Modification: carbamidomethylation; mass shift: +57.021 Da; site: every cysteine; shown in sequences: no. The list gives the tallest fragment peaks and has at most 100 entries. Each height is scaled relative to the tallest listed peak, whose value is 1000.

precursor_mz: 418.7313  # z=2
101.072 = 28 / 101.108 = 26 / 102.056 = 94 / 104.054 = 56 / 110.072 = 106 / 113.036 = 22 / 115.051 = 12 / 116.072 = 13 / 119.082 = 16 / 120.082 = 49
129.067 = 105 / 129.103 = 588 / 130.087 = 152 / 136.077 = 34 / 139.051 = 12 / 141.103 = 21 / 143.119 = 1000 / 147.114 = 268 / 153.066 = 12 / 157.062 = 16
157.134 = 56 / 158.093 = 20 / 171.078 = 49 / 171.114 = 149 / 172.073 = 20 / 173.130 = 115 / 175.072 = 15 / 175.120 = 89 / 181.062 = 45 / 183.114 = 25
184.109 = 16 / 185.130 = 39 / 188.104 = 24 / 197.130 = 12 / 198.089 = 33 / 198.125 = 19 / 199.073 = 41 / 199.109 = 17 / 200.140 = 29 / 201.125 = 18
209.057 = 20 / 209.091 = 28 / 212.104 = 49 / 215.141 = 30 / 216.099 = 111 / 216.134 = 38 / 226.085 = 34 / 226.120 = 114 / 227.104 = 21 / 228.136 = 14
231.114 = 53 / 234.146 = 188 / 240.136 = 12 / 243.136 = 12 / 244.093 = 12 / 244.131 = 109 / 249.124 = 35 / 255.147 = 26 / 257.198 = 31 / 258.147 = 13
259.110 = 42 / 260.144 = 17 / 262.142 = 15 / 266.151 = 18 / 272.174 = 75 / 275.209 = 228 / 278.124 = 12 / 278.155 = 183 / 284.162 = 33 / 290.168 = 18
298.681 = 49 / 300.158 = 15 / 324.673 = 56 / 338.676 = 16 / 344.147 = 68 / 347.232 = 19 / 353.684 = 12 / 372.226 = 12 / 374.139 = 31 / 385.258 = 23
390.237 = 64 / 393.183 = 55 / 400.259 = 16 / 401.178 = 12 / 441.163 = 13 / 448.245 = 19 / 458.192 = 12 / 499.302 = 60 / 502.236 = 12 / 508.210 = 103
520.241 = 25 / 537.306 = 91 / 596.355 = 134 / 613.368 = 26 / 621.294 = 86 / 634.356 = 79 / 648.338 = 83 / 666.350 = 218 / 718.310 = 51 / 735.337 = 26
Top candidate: GIEFDKK (95%)
Monoisotopic mass: 835.4440 Da; Mass error: +4.9 ppm; Matched intensity: 48%; Bond coverage: 5 of 6; Species: Candida albicans; Order taken from the database: G1-I2
Interpreted peaks:
143.119 → a2+
129.103 → y1-H2O+
147.114 → y1+
275.209 → y2+
666.350 → y5+
130.087 → y1-NH3+
171.114 → b2+
102.056 → immonium E
537.306 → y4+
648.338 → y5-H2O+
390.237 → y3+
324.673 → y5-H2O++
120.082 → immonium F
257.198 → y2-H2O+
101.108 → immonium K
520.241 → int EFDK
300.158 → b3+
372.226 → y3-H2O+

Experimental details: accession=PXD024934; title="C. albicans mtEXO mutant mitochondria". The biological material was derived from Candida albicans. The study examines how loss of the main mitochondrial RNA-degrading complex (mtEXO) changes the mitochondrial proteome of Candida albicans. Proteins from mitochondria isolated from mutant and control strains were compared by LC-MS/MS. Conditions of this sample: material: isolated mitochondria; extract: FASP trypsin digest. Digestion enzyme: trypsin. The fragmentation method was HCD, and the measurements were made on LTQ Orbitrap Elite.